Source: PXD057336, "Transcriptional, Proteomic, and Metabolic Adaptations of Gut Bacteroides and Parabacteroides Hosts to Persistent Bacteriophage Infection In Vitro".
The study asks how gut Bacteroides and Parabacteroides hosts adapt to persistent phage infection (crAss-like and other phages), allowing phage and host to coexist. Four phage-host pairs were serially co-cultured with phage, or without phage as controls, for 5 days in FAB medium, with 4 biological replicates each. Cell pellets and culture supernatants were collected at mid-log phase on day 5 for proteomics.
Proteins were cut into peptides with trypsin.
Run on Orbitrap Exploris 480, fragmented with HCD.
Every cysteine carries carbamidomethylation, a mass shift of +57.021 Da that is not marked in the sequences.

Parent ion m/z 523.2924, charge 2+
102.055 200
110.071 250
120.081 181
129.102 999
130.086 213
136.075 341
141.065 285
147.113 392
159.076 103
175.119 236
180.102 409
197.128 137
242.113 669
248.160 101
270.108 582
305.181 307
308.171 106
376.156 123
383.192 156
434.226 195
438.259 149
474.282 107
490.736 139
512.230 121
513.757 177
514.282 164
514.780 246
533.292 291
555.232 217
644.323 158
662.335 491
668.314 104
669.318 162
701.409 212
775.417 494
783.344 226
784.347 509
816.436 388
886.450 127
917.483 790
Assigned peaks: y1 +R at 175.119; y3 +WL at 474.282; y5 +NL at 701.409; y6 +D at 816.436; y7 +T at 917.483; precursor-H2O++ at 514.282; precursor-NH3++ at 514.780
Match: KTDNLWLR [firm, 99%]
Chemical formula: C47H76N14O13 | Monoisotopic mass: 1044.5716 Da | Precursor mass error: -1.3 ppm | Explained intensity: 19% | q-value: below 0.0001 | Residues the ladder does not order: N4-L5, W6-L7
Probably mixed in: LM[Oxidation]DIGCYR [z=2] - b3 at 376.156; y4 at 555.232; y5 at 668.314; y6 at 783.344